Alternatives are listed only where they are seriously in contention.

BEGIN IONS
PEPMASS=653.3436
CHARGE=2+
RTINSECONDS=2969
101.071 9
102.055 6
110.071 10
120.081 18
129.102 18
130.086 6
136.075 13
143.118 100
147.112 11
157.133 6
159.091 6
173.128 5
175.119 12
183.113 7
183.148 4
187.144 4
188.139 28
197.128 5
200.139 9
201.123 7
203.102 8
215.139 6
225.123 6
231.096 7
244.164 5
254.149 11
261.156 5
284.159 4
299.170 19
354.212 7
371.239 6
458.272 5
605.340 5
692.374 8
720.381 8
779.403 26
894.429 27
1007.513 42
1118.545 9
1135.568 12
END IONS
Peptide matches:
1) (cam)-LQLDSSFSPVR	0.85
2) none of these	0.15
PTMs: carbamidomethylation on the N-terminus | Chemical formula: C57H92N16O19 | Matched intensity: 62% | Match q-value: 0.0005 | Neutral mass: 1304.673 Da | Order taken from the database: P9-V10
Peak identities:
  143.118 a_1
  1007.513 y_9
  894.429 y_8
  779.403 y_7
  299.170 b_2
  120.081 imm F
  175.119 y_1
  1135.568 y_10
  1118.545 y_10-17
  101.071 imm Q
  692.374 y_6
  354.212 y_3-17
  371.239 y_3
  197.128 internal PV
  458.272 y_4
  605.340 y_5
  284.159 internal SPV

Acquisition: Proteins were subjected to digestion with trypsin. How were the spectra acquired? On Q Exactive, using HCD.